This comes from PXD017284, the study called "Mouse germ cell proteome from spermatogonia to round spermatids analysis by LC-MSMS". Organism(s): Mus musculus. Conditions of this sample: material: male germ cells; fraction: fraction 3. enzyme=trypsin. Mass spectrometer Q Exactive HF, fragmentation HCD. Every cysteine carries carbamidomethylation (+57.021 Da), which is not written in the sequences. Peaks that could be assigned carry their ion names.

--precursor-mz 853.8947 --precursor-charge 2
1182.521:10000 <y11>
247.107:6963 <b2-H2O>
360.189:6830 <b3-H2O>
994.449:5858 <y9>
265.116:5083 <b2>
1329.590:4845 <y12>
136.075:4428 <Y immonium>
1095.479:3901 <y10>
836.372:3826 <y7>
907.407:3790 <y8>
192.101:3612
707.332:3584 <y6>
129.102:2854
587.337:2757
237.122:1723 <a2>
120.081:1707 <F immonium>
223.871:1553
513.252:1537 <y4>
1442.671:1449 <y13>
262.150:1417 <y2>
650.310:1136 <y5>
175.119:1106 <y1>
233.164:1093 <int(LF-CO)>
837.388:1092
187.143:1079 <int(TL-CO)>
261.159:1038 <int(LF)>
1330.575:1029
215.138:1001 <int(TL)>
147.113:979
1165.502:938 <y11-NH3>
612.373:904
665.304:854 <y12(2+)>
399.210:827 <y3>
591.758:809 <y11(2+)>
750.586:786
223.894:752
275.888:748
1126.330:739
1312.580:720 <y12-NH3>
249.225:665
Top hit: YTLFSTSAEGHNHSR - confident, 99%
Modified residues: none
Calculated monoisotopic mass: 1705.7808 Da
Precursor mass error: -3.5 ppm
Bonds covered: 13 of 14
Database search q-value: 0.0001
From protein: Gem-associated protein 5 (Gemin5, Q8BX17)
Protein positions: 321-335
Species: Mus musculus
Residues the ladder does not order: Y1-T2